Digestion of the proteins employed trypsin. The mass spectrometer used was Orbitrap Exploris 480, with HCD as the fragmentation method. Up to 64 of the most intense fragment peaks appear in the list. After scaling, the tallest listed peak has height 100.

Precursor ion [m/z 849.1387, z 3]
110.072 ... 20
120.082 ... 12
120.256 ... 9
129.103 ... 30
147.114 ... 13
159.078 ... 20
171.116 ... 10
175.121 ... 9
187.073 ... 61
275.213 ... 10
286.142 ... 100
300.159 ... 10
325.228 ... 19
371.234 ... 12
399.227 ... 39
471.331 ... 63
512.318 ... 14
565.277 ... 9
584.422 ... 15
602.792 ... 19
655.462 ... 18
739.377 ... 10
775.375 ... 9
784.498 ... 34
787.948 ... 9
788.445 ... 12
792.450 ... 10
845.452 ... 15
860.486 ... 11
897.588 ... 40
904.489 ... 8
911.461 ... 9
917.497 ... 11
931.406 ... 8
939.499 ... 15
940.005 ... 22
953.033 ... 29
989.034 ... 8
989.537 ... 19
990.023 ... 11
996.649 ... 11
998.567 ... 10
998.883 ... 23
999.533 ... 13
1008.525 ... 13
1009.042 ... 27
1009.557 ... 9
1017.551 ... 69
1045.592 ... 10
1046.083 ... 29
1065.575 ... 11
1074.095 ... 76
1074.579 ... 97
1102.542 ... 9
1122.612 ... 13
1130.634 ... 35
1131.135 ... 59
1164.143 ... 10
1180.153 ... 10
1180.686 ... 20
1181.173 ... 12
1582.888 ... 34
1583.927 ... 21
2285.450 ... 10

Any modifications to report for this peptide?
No, none.

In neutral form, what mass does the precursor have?
Take the m/z, subtract 1.00728, multiply what remains by 3, and you get 2544.394 Da.

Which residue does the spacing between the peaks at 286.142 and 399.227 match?
The interval measures 113.085 and matches leucine or isoleucine (L/I), residue mass 113.084.

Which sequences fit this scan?
1. GEVLLEANHPMTQEVLEALPVKK 0.90

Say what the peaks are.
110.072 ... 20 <Imm-H>
120.082 ... 12 <?>
120.256 ... 9 <?>
129.103 ... 30 <y1-H2O>
147.114 ... 13 <y1>
159.078 ... 20 <a2>
171.116 ... 10 <?>
175.121 ... 9 <?>
187.073 ... 61 <b2>
275.213 ... 10 <y2>
286.142 ... 100 <b3>
300.159 ... 10 <?>
325.228 ... 19 <int. PVK>
371.234 ... 12 <a4>
399.227 ... 39 <b4>
471.331 ... 63 <y4>
512.318 ... 14 <b5>
565.277 ... 9 <?>
584.422 ... 15 <y5>
602.792 ... 19 <?>
655.462 ... 18 <y6>
739.377 ... 10 <?>
775.375 ... 9 <b14^2>
784.498 ... 34 <y7>
787.948 ... 9 <?>
788.445 ... 12 <?>
792.450 ... 10 <?>
845.452 ... 15 <?>
860.486 ... 11 <y15^2>
897.588 ... 40 <y8>
904.489 ... 8 <?>
911.461 ... 9 <?>
917.497 ... 11 <y16^2>
931.406 ... 8 <?>
939.499 ... 15 <?>
940.005 ... 22 <?>
953.033 ... 29 <y17^2>
989.034 ... 8 <?>
989.537 ... 19 <?>
990.023 ... 11 <?>
996.649 ... 11 <y9>
998.567 ... 10 <?>
998.883 ... 23 <?>
999.533 ... 13 <?>
1008.525 ... 13 <y18-H2O^2>
1009.042 ... 27 <y18-NH3^2>
1009.557 ... 9 <?>
1017.551 ... 69 <y18^2>
1045.592 ... 10 <?>
1046.083 ... 29 <?>
1065.575 ... 11 <y19-NH3^2>
1074.095 ... 76 <y19^2>
1074.579 ... 97 <?>
1102.542 ... 9 <?>
1122.612 ... 13 <?>
1130.634 ... 35 <y20^2>
1131.135 ... 59 <y20^2 iso1>
1164.143 ... 10 <?>
1180.153 ... 10 <y21^2>
1180.686 ... 20 <?>
1181.173 ... 12 <?>
1582.888 ... 34 <y14>
1583.927 ... 21 <?>
2285.450 ... 10 <?>